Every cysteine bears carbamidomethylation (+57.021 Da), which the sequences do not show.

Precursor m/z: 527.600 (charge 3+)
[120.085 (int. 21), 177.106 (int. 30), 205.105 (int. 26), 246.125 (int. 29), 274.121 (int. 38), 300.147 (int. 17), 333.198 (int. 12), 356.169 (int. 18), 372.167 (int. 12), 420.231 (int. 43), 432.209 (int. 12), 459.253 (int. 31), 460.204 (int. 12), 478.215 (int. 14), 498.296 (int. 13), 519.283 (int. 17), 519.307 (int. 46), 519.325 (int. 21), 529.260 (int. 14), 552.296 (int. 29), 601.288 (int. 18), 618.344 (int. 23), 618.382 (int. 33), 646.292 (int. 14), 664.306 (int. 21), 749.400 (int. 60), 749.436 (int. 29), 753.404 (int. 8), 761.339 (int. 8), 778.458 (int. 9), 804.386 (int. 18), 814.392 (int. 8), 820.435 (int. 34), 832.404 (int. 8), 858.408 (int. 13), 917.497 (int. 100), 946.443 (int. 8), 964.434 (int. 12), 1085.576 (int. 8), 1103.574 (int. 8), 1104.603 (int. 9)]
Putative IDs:
- GFSWWPAMVVSWK | 0.99
Monoisotopic mass: 1579.7646 Da | Explained intensity: 51% | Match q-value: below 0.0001 | Protein: DNA (cytosine-5)-methyltransferase 3B (DNMT3B, Q9UBC3) | Order taken from the database: G1-W4, M8-V9, W12-K13
Ions assigned:
333.198: y2
420.231: y3
519.283: y4
749.400: y6
820.435: y7
917.497: y8
459.253: y8^2
1103.574: y9
552.296: y9^2
478.215: b4
761.339: b6
1085.576: y9-H2O
274.121: b3-H2O
460.204: b4-H2O
646.292: b5-H2O
177.106: a2

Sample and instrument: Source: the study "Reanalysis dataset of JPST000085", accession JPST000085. The sample under study is from Homo sapiens. Recorded for this sample: strain: 585A1 induced pluripotent stem cell line; material: cells. Peptides were generated by digestion with trypsin. The instrument in this experiment was TripleTOF 5600.